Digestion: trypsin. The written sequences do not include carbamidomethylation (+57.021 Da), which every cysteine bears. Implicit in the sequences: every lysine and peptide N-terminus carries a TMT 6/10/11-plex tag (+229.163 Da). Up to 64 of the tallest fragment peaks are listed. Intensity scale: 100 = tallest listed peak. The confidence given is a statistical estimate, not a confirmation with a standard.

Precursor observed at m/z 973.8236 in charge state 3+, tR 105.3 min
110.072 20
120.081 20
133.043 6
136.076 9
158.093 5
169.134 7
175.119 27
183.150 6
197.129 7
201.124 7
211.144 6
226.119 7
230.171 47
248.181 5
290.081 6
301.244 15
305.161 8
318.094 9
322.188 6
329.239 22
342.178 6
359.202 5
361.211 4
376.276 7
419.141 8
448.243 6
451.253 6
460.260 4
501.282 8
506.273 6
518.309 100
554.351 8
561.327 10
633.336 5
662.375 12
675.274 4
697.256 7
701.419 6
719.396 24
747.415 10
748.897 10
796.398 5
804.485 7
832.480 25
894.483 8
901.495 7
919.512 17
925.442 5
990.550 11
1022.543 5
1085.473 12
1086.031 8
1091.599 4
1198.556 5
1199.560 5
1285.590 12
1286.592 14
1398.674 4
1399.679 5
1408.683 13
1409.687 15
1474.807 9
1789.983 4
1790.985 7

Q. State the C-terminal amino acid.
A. Residue: arginine (R).

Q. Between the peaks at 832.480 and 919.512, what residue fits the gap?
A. The interval measures 87.032 and matches serine (S), residue mass 87.032.

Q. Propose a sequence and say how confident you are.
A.
1. MSLTGLSATSDDLLSLCEYDPVFR (90%)

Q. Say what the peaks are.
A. y4 at 518.309 | tag ion at 230.171 | y1 at 175.119 | b6 at 832.480 | b5 at 719.396 | imm F at 120.081 | b7 at 919.512 | b12+i at 1409.687 | y10+i at 1286.592 | b12 at 1408.683 | y10 at 1285.590 | b4 at 662.375 | y8 at 1085.473 | b8 at 990.550 | b3 at 561.327 | internal SDD at 318.094 | imm Y at 136.076 | y4-NH3 at 501.282 | internal TSDD at 419.141 | y2-NH3 at 305.161 | internal PV at 197.129 | internal SL at 201.124 | b7-H2O at 901.495 | internal PV-CO at 169.134 | a6 at 804.485 | internal CE at 290.081 | y2 at 322.188 | b2 at 448.243 | imm C(cam) at 133.043 | y1-NH3 at 158.093 | y9+i at 1199.560 | y11+i at 1399.679 | y9 at 1198.556 | y6 at 796.398 | y7 at 925.442 | y5 at 633.336 | b1 at 361.211 | y11 at 1398.674 | b9 at 1091.599

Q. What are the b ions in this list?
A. b1, b2, b3, b4, b5, b6, b7, b8, b9 and b12.

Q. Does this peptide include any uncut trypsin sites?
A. No site was missed.

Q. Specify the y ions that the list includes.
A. y1, y2, y4, y5, y6, y7, y8, y9, y10 and y11.

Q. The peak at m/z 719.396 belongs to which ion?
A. Ion b5 is the peak at m/z 719.396: the first 5 residues (MSLTG), charge 1+.